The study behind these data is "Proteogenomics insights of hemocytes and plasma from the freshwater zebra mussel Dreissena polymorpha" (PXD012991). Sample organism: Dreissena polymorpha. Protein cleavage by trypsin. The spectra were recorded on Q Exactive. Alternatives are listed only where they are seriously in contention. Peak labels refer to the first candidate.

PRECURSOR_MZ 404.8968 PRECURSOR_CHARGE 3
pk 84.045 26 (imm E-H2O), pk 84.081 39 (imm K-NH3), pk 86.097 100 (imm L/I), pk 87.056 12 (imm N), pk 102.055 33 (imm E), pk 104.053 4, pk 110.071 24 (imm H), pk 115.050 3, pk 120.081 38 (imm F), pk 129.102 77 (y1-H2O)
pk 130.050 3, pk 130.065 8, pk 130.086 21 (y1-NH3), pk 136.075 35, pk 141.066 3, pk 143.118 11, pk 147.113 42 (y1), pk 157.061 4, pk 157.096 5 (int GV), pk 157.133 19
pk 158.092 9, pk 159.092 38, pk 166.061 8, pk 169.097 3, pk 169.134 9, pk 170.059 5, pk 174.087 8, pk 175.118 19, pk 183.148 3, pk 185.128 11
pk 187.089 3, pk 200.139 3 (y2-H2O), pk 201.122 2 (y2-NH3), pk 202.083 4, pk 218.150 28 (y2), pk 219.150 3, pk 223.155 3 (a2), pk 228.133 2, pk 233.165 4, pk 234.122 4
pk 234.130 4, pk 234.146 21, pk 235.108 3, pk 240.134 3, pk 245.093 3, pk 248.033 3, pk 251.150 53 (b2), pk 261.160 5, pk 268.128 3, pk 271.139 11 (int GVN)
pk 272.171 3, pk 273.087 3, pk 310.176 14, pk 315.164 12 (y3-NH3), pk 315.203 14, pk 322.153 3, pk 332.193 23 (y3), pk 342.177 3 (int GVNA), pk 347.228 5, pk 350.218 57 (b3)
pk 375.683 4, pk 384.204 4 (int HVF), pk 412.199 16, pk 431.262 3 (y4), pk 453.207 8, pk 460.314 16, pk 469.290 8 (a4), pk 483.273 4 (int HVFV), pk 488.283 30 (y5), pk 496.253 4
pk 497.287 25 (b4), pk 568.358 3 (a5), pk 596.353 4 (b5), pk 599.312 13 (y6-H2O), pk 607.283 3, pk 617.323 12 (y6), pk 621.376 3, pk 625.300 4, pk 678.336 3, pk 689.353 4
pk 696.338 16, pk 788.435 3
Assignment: LHVFVEGVNAK
Confidence in the match: confident
Other candidates: nothing close
PTMs: none; Chemical formula: C56H89N15O15; Monoisotopic mass: 1211.6663 Da; Intensity explained: 65%; Bond coverage: 9 of 10; Protein match: Exocyst complex component 1 (DPMN_109913, A0A9D4KBF1); Neutral mass: 1211.669 Da; Order not fixed by the main ion series: L1-H2